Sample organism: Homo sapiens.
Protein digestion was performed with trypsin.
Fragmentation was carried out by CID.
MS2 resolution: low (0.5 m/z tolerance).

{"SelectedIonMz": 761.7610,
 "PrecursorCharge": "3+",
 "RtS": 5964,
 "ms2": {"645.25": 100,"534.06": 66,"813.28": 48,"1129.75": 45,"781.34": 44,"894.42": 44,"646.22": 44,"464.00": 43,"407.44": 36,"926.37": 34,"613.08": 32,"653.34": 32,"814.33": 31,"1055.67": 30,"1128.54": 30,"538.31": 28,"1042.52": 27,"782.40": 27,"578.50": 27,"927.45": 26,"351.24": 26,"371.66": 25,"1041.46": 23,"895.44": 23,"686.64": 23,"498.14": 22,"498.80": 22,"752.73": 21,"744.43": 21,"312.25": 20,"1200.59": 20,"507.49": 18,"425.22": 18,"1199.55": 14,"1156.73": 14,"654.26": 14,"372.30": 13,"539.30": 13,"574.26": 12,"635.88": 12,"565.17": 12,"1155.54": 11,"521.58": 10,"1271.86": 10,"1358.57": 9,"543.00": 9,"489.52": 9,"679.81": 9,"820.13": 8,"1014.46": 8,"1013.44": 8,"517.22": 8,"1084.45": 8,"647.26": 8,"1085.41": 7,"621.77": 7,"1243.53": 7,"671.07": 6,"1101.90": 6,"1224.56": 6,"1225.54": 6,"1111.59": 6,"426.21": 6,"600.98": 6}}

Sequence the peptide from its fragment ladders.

The precursor ion at m/z 761.7610 carries charge 3+, so its neutral mass is 2282.261 Da.

Reading the y ions from the C-terminus, with water plus a proton (19.018) as the start:
y? 425.22: +406.20 = residues not identified by this step
y? 538.31: +113.09 = L/I
y? 653.34: +115.03 = D
y? 781.34: +128.00 = Q
y? 894.42: +113.08 = L/I
y? 1041.46: +147.04 = F
y? 1128.54: +87.08 = S
y? 1199.55: +71.01 = A
Gap between the last y ion and the whole peptide (MH+): 1083.72 = residues not identified by this step

The b-ion series, read from the N-terminus, with a start of 1.007 (one proton):
b? 517.22: +516.21 = maybe M + R, or T + W, after taking off the terminal +229.16; order not shown
b? 574.26: +57.04 = G
b? 645.25: +70.99 = A
b? 813.28: +168.03 = maybe A + P; order not shown
b? 926.37: +113.09 = L/I
b? 1013.44: +87.07 = S
b? 1084.45: +71.01 = A
b? 1155.54: +71.09 = A

These singly charged ions give only part of the sequence: <516.21>GA<168.03>LSAASFLQDL<406.20>. Each L may be isoleucine.

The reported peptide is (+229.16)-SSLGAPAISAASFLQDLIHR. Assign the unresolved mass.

(+229.16)-SSL accounts for the 516.21 gap (calc. 516.311).
PA accounts for the 168.03 gap (calc. 168.090).
IHR accounts for the 406.20 gap (calc. 406.244).
Its calculated mass is 2282.259 Da, and the precursor gives 2282.261.

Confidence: very strong, 99%
Fragment ions: b5 645.25; b7 813.28; y6 781.34; y7 894.42; b5 isotope 646.22; b8 926.37; y5 653.34; b7 isotope 814.33; y9 1128.54; y4 538.31; y6 isotope 782.40; b11 2+ 578.50; b6 2+ 371.66; y8 1041.46; y7 isotope 895.44; y3 425.22; y10 1199.55; y5 isotope 654.26; y4 isotope 539.30; b4 574.26; y11 2+ 635.88; b11 1155.54; b10 2+ 543.00; y12 2+ 679.81; y15 2+ 820.13; b9 1013.44; b3 517.22; b10 1084.45; b12 2+ 621.77; b12-H2O 1224.56; y9-NH3 1111.59; y3 isotope 426.21